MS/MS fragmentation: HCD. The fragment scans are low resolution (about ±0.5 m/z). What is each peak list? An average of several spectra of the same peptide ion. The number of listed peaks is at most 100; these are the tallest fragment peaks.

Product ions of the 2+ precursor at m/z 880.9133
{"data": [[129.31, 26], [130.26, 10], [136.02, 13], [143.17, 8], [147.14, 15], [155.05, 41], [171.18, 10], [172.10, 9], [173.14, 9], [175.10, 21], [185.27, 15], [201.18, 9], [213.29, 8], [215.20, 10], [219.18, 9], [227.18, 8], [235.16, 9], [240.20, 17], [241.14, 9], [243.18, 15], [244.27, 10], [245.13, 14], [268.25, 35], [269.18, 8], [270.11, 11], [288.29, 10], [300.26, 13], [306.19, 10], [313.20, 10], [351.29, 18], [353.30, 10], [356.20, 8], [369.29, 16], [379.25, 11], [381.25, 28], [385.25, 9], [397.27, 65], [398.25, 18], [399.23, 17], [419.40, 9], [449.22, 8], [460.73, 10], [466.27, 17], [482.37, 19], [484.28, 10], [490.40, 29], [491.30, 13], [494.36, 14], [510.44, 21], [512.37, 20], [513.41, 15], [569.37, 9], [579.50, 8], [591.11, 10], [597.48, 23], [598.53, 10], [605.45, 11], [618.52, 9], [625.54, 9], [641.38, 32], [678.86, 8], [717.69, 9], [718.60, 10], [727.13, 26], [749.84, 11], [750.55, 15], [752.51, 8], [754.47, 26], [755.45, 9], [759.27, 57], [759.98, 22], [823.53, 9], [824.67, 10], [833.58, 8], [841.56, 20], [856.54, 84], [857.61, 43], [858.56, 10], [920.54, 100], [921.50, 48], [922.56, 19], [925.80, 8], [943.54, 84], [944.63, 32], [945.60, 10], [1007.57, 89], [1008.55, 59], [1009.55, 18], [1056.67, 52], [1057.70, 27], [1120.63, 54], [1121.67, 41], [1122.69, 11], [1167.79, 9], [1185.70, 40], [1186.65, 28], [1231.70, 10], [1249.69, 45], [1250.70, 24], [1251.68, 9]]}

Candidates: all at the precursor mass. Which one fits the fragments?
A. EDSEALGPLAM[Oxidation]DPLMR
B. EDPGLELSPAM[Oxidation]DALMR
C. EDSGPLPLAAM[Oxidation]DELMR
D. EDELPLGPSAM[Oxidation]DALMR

Answer: B (EDPGLELSPAM[Oxidation]DALMR). How many b and y ions does each candidate match? 6 for A, 21 for B, 5 for C and 12 for D.

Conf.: 0.99
Peak assignments: 920.54 y8; 1007.57 y9; 1008.55 y9 M+1; 759.27 y14++; 1120.63 y10; 921.50 y8 M+1; 1249.69 y11; 1121.67 y10 M+1; 641.38 b6; 490.40 y4; 381.25 b4-H2O; 754.47 b7; 1250.70 y11 M+1; 175.10 y1; 512.37 b5; 841.56 b8; 399.23 b4; 245.13 b2; 494.36 b5-H2O; 491.30 y4 M+1; 605.45 y5; 1231.70 y11-H2O; 306.19 y2; 484.28 a5; 288.29 y2-H2O; 419.40 y3; 755.45 b7 M+1; 823.53 y7 or b8-H2O; 625.54 y11++; 752.51 y6; 227.18 b2-H2O